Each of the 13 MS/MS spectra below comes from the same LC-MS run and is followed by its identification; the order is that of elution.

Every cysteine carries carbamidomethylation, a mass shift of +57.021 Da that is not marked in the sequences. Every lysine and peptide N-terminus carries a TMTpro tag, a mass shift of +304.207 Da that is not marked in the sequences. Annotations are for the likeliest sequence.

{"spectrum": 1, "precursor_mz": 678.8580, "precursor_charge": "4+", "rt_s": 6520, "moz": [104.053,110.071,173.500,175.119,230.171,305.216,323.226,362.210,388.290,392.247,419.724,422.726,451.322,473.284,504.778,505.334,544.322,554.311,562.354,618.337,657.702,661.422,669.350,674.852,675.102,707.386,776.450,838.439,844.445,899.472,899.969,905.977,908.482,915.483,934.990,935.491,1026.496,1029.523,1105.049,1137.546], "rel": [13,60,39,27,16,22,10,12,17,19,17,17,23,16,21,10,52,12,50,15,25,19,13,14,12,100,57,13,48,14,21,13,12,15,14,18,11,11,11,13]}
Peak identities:
mz,ion
175.119,y1 +R
473.284,y4 +VQA
544.322,y5 +A
707.386,y6 +Y
844.445,y7 +H
422.726,y7^2
915.483,y8 +A
1029.523,y9 +N
1026.496,y15^2
392.247,b1 +S
505.334,b2 +L
562.354,b3 +G
661.422,b4 +V
776.450,b5 +D
1137.546,b8 +MDD
899.472,b11^2 +KNN
934.990,b12^2 +A
669.350,b13^3 +H
104.053,Imm-M
110.071,Imm-H
305.216,tag ion
899.969,b11^2 13C
935.491,b12^2 13C
Candidate: SLGVDMDDKNNAHYAVQAR, 0.99
Calculated mass: 2711.3946 Da | Intensity explained: 69% | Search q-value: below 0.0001

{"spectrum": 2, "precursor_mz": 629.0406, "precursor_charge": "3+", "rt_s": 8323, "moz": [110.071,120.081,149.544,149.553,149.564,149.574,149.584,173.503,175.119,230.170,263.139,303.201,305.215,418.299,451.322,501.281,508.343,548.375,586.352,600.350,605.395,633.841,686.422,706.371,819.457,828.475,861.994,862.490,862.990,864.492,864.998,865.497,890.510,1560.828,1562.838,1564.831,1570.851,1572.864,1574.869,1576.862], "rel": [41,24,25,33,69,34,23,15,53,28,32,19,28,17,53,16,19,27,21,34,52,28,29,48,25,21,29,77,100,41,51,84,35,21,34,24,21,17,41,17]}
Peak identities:
mz,ion
175.119,y1 +R
686.422,y6
890.510,y8 +GF
600.350,b5^2
501.281,y9-H2O^2
120.081,Imm-F
305.215,tag ion
Candidate: EKEGFPITSLR, 0.90
Calculated mass: 1884.0966 Da | Intensity explained: 16% | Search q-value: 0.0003

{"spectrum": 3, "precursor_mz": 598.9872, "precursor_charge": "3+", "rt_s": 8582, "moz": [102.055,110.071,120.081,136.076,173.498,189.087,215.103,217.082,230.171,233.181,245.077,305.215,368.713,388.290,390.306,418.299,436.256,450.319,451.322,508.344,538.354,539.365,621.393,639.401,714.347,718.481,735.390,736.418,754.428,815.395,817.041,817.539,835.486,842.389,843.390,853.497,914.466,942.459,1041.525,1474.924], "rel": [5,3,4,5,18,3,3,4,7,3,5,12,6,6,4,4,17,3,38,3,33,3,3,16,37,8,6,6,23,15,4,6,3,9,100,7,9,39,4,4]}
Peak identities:
mz,ion
451.322,y1 +K
538.354,y2 +S
639.401,y3 +T
754.428,y4 +D
853.497,y5 +V
436.256,b1 +M
714.347,b3 +YD
843.390,b4 +E
942.459,b5 +V
1041.525,b6 +V
621.393,y3-H2O
736.418,y4-H2O
368.713,y4-H2O^2
835.486,y5-H2O
815.395,a4
914.466,a5
189.087,int. TS
215.103,int. VD
217.082,int. DT
245.077,int. DE
102.055,Imm-E
136.076,Imm-Y
305.215,tag ion
Candidate: MYDEVVDTSK, 0.99
Calculated mass: 1793.9366 Da | Intensity explained: 81% | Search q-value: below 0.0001

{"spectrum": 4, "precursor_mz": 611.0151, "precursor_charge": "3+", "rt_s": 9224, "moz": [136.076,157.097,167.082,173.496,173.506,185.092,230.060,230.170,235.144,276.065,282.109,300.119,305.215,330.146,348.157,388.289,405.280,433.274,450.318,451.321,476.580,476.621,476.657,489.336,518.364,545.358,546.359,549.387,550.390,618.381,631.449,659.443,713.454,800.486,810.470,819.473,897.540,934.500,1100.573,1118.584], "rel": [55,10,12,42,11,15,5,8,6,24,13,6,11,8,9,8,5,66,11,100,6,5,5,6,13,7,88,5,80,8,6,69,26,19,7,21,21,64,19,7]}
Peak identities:
mz,ion
451.321,y1 +K
550.390,y2 +V
713.454,y3 +Y
800.486,y4 +S
897.540,y5 +P
433.274,b1 +Q
546.359,b2 +L
659.443,b3 +I
819.473,b4 +C
934.500,b5 +D
1118.584,b7 +PS
1100.573,b7-H2O
405.280,a1
518.364,a2
631.449,a3
157.097,int. PS-CO
167.082,int. PS-H2O
185.092,int. PS
276.065,int. CD
282.109,int. DPS-H2O
300.119,int. DPS
330.146,int. PSY-H2O
348.157,int. PSY
136.076,Imm-Y
305.215,tag ion
Candidate: QLICDPSYVK, 0.99
Calculated mass: 1830.0207 Da | Intensity explained: 85% | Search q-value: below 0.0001

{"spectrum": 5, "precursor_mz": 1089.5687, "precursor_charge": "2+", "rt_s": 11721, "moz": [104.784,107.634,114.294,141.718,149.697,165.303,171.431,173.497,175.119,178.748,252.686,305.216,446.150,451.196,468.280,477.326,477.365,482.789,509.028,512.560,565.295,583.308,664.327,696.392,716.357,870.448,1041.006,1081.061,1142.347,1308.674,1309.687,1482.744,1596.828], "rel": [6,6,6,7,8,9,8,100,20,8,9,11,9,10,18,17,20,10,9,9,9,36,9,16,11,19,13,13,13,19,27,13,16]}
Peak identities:
mz,ion
175.119,y1 +R
1308.674,y11
1482.744,y13 +SS
468.280,b1 +Y
583.308,b2 +D
696.392,b3 +L
870.448,b5 +SS
1309.687,b9
664.327,y5-NH3
565.295,b2-H2O
1081.061,parent-NH3^2
305.216,tag ion
Candidate: YDLSSPIQTTSTLYER, 0.90
Calculated mass: 2177.1177 Da | Intensity explained: 41% | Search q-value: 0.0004

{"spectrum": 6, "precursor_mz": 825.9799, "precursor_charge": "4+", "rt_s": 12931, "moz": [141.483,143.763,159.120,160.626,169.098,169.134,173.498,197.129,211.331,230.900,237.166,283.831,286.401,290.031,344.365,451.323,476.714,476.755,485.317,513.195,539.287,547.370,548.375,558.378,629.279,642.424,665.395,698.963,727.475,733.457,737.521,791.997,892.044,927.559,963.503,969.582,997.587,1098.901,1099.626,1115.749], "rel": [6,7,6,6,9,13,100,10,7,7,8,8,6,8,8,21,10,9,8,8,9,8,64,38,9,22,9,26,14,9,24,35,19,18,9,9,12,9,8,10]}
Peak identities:
mz,ion
451.323,y1 +K
548.375,y2 +P
737.521,b1 +K
1115.749,b5
558.378,b5^2
642.424,b7^2 +PA
698.963,b8^2 +L
727.475,b9^2 +G
791.997,b10^2 +E
892.044,b12^2 +AE
927.559,b13^2 +A
997.587,b15-H2O^2
169.098,int. AP
169.134,int. PV-CO
197.129,int. PV
539.287,int. PALGEA
629.279,int. PVETSD
Candidate: KPPLAPALGEAEATGPVETSDLPK, 0.90
Calculated mass: 3299.8798 Da | Intensity explained: 56% | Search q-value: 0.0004

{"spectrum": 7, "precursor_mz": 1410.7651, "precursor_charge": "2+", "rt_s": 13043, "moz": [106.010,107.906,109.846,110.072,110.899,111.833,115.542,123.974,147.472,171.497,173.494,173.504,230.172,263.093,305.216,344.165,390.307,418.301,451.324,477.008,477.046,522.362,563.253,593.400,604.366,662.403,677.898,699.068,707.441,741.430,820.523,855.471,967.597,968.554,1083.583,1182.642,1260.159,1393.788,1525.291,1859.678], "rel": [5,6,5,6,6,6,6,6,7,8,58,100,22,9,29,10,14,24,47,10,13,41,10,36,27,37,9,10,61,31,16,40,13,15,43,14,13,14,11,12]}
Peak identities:
mz,ion
451.324,y1 +K
522.362,y2 +A
593.400,y3 +A
707.441,y4 +N
820.523,y5 +I
967.597,y6 +F
418.301,b1 +L
604.366,b3 +GE
741.430,b4 +H
855.471,b5 +N
968.554,b6 +I
1083.583,b7 +D
1182.642,b8 +V
390.307,a1
110.072,Imm-H
305.216,tag ion
Candidate: LGEHNIDVLEGNEQFINAAK picked at isotope +1, 0.90
Calculated mass: 2818.5111 Da | Intensity explained: 54%

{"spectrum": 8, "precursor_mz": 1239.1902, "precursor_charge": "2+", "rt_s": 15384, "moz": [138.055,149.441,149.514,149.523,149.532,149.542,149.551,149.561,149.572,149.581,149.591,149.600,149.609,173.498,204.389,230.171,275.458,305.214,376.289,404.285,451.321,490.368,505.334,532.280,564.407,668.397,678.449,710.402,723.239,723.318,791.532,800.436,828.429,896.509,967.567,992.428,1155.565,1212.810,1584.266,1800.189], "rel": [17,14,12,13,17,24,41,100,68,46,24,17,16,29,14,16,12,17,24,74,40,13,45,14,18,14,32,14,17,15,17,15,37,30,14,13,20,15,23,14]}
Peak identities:
mz,ion
451.321,y1 +K
564.407,y2 +I
678.449,y3 +N
791.532,y4 +I
404.285,b1 +V
505.334,b2 +T
668.397,b3 +Y
828.429,b4 +C
1155.565,b7 +PTE
376.289,a1
800.436,a4
532.280,int. PGTYI
305.214,tag ion
Candidate: VTYCPTEPGTYIINIK, 0.99
Calculated mass: 2476.3533 Da | Intensity explained: 36% | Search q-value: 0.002

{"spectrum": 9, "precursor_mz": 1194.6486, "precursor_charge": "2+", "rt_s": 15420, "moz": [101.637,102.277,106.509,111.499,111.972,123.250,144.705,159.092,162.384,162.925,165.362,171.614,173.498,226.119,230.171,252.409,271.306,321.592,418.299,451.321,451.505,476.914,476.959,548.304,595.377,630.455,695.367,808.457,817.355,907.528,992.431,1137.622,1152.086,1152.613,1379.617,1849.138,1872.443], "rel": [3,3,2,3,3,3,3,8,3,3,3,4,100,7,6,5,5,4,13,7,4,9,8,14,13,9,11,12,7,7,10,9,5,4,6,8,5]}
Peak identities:
mz,ion
451.321,y1 +K
595.377,y3 +GS
1152.613,y9
548.304,b3 +GAD
695.367,b4 +F
808.457,b5 +L
907.528,b6 +V
1137.622,b8 +TE
Candidate: GADFLVTEVENGGSLGSK, 0.90
Calculated mass: 2387.2829 Da | Intensity explained: 24% | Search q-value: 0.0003

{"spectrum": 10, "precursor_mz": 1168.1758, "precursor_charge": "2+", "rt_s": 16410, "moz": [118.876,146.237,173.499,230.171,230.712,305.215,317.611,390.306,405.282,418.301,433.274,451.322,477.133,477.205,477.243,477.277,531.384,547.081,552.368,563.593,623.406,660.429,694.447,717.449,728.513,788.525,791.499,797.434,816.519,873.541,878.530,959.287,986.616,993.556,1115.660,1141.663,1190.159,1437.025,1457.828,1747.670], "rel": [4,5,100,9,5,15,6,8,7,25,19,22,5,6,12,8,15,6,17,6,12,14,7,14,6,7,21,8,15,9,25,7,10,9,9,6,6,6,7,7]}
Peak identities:
mz,ion
451.322,y1 +K
552.368,y2 +T
623.406,y3 +A
694.447,y4 +A
791.499,y5 +P
878.530,y6 +S
993.556,y7 +D
418.301,b1 +L
531.384,b2 +L
660.429,b3 +E
717.449,b4 +G
816.519,b5 +V
873.541,b6 +G
986.616,b7 +L
1115.660,b8 +E
1457.828,b11 +NLD
390.306,a1
788.525,a5
305.215,tag ion
Candidate: LLEGVGLENLDSPAATK, 0.99
Calculated mass: 2334.3292 Da | Intensity explained: 52% | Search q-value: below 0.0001

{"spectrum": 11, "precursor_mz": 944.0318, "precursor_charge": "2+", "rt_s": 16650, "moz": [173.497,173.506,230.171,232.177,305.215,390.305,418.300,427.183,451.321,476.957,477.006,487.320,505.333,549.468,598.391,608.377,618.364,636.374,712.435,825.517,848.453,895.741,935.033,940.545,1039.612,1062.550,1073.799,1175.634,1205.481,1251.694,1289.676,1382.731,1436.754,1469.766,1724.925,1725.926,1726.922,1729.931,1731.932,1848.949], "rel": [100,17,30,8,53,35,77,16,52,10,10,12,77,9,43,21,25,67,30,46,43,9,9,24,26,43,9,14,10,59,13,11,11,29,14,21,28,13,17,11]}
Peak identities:
mz,ion
451.321,y1 +K
598.391,y2 +F
712.435,y3 +N
825.517,y4 +L
940.545,y5 +D
1039.612,y6 +V
1251.694,y8 +PD
1382.731,y9 +M
1469.766,y10 +S
418.300,b1 +I
505.333,b2 +S
636.374,b3 +M
848.453,b5 +PD
1062.550,b7 +VD
1175.634,b8 +L
1289.676,b9 +N
1436.754,b10 +F
487.320,b2-H2O
618.364,b3-H2O
390.305,a1
608.377,a3
935.033,parent-H2O^2
427.183,int. PDVD
305.215,tag ion
Candidate: ISMPDVDLNFK, 0.99
Calculated mass: 1886.0469 Da | Intensity explained: 72% | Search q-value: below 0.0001

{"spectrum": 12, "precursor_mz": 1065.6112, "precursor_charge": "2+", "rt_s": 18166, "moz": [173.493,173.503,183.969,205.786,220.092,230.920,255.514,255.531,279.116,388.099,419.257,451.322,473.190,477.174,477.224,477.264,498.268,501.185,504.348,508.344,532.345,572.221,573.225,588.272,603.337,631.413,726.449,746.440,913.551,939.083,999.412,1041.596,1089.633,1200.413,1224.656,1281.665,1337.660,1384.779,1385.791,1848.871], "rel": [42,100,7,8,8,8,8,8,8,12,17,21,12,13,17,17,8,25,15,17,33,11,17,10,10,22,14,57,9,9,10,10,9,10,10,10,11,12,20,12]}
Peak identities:
mz,ion
451.322,y1 +K
508.344,y2 +G
726.449,y4 +FA
1041.596,y7 +EVS
1384.779,y10 +PFV
419.257,b1 +N
532.345,b2 +L
631.413,b3 +V
746.440,b4 +D
1089.633,b7 +PFV
504.348,a2
1385.791,y10 13C
Candidate: NLVDPFVEVSFAGK, 0.99
Calculated mass: 2129.2018 Da | Intensity explained: 37% | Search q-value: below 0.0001

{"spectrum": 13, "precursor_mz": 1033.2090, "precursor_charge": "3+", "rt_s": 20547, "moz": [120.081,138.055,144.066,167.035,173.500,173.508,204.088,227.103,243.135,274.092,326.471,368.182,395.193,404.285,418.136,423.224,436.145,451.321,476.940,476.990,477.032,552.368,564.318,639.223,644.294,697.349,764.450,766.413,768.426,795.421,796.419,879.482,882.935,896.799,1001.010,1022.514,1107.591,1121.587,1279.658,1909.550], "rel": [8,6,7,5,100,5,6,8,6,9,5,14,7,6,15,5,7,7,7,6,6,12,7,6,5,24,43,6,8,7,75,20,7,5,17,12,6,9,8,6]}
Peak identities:
mz,ion
451.321,y1 +K
552.368,y2 +T
764.450,y4 +PD
879.482,y5 +D
1107.591,y7 +EV
697.349,b3 +DNY
796.419,b4 +V
1022.514,b6 +PE
1121.587,b7 +V
1279.658,b9 +SA
768.426,a4
227.103,int. PE
243.135,int. EI
Candidate: DNYVPEVSALDQEIIEVDPDTK, 0.90
Calculated mass: 3096.6000 Da | Intensity explained: 45% | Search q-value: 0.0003

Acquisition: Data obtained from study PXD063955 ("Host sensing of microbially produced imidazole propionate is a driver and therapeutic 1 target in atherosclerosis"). The sample analysed here came from Mus musculus. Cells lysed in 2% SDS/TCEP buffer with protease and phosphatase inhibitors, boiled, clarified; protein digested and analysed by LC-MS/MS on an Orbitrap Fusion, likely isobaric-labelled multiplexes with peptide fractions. The proteins had been digested by trypsin. Instrument used: Orbitrap Fusion. Fragmentation used: HCD.